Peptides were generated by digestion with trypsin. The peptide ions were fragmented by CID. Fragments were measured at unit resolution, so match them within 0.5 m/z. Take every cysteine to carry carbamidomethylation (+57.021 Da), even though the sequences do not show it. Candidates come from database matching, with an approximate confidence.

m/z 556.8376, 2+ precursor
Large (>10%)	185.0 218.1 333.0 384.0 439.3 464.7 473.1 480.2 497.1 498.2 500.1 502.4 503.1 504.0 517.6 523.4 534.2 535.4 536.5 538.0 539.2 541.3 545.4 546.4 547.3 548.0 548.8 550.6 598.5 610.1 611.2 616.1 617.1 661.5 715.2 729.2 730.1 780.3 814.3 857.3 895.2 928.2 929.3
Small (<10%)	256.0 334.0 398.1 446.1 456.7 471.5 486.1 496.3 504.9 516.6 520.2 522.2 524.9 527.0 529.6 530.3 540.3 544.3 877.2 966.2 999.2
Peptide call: IAAQLLGLDAK 99%
Modified residues: none | Formula: C50H89N13O15 | Calculated mass: 1111.6601 Da | Neutral mass: 1111.661 Da | Residues whose order the peaks leave open: D9-K11
Fragment matches: 333.0 (y3), 446.1 (y4), 503.1 (y5), 616.1 (y6), 729.2 (y7), 857.3 (y8), 928.2 (y9), 464.7 (y9++), 500.1 (y10++), 185.0 (b2), 256.0 (b3), 384.0 (b4), 497.1 (b5), 610.1 (b6), 780.3 (b8), 498.2 (b5 isotope), 504.0 (y5 isotope), 611.2 (b6 isotope), 617.1 (y6 isotope), 730.1 (y7 isotope), 929.3 (y9 isotope)